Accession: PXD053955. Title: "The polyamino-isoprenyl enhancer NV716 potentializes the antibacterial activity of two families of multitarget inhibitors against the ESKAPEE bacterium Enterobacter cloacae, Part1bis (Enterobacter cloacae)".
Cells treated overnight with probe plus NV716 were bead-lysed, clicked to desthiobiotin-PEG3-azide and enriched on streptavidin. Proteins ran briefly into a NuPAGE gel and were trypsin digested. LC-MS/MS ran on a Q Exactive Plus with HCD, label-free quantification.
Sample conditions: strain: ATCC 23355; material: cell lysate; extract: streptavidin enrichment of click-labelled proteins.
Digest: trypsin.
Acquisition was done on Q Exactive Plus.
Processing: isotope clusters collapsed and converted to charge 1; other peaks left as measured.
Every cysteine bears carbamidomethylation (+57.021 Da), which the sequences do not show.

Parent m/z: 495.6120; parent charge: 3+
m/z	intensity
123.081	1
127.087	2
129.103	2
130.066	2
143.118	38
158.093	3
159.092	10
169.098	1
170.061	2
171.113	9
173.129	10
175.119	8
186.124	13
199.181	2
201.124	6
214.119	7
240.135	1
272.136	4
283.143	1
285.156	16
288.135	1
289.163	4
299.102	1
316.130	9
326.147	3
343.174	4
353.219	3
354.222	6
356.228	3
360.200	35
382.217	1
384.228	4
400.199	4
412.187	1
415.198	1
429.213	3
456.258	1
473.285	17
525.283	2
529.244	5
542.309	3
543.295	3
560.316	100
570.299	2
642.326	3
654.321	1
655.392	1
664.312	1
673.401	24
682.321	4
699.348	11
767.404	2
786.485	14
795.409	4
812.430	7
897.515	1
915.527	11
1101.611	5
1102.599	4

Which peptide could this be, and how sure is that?
#1 GINVWELISLANR 99%

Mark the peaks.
[(143.118, "a2"), (158.093, "y1-NH3"), (159.092, "imm. W"), (171.113, "b2"), (173.129, "int(IS-CO)"), (175.119, "y1"), (186.124, "int(NV-CO)"), (201.124, "int(IS)"), (214.119, "int(NV)"), (272.136, "y2-NH3"), (285.156, "b3"), (288.135, "int(WE-CO)"), (289.163, "y2"), (316.130, "int(WE)"), (343.174, "y3-NH3"), (356.228, "a4"), (360.200, "y3"), (384.228, "b4"), (400.199, "int(NVW)"), (415.198, "int(VWE)"), (429.213, "int(WEL)"), (456.258, "y4-NH3"), (473.285, "y4"), (529.244, "int(NVWE)"), (542.309, "y5-H2O"), (543.295, "y5-NH3"), (560.316, "y5"), (570.299, "b5"), (655.392, "y6-H2O"), (673.401, "y6"), (682.321, "b6-NH3"), (699.348, "b6"), (786.485, "y7"), (795.409, "b7-NH3"), (812.430, "b7"), (897.515, "y8-H2O"), (915.527, "y8"), (1101.611, "y9")]

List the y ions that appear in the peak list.
y1, y2, y3, y4, y5, y6, y7, y8 and y9.

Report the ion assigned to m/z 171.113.
It is b2 at m/z 171.113: the first 2 residues (GI), charge 1+.